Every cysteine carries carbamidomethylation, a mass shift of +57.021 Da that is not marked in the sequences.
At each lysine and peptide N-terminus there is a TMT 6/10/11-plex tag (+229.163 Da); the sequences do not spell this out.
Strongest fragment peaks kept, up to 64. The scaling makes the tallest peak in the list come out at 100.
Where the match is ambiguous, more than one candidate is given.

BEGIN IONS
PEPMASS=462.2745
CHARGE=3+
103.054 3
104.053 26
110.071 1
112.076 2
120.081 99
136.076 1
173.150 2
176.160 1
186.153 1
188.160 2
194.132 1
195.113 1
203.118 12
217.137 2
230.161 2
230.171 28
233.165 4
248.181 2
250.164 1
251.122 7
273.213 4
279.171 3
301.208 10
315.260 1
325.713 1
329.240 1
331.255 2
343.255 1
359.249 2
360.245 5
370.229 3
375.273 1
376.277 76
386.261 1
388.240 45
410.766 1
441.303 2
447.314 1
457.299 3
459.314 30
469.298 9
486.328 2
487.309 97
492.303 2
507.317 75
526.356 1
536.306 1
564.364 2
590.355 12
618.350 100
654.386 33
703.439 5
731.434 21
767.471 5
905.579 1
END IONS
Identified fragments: y1 +K = 376.277 | y2 +M = 507.317 | y3 +F = 654.386 | y4 +L = 767.471 | b1 +A = 301.208 | b2 +S = 388.240 | b3 +V = 487.309 | b4 +M = 618.350 | b5 +L = 731.434 | y1-NH3 = 359.249 | b2-H2O = 370.229 | b3-H2O = 469.298 | a1 = 273.213 | a2 = 360.245 | a3 = 459.314 | a4 = 590.355 | a5 = 703.439 | imm. M = 104.053 | imm. F = 120.081 | intact tag = 230.171
Putative peptide: ASVMLFMK
Conf.: 99%
Alternatives: nothing close
Molecular formula: C58[13C]8H111N11[15N]2O14S2
Precursor error: -0.5 ppm
Intensity explained: 90%
Bonds covered: 7 of 7
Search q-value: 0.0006
From protein: Glutaredoxin-3 (GLRX3, O76003)
Location: 246-253
Measured neutral mass: 1383.802 Da
Order taken from the database: none

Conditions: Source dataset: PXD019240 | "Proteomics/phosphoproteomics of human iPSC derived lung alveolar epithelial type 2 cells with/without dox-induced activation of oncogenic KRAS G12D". Source organism: Homo sapiens. Conditions of this sample: strain: iPSC line with NKX2-1 GFP and SFTPC tdTomato reporters; material: iPSC-derived alveolar epithelial type 2 cells; genotype: doxycycline-inducible KRAS G12D in AAVS1; extract: whole proteome; tmt mix: doxycycline vs vehicle. The enzyme used for digestion was trypsin. Spectra from Q Exactive HF-X. Fragment peaks have been charge-reduced to 1+ wherever their charge could be determined.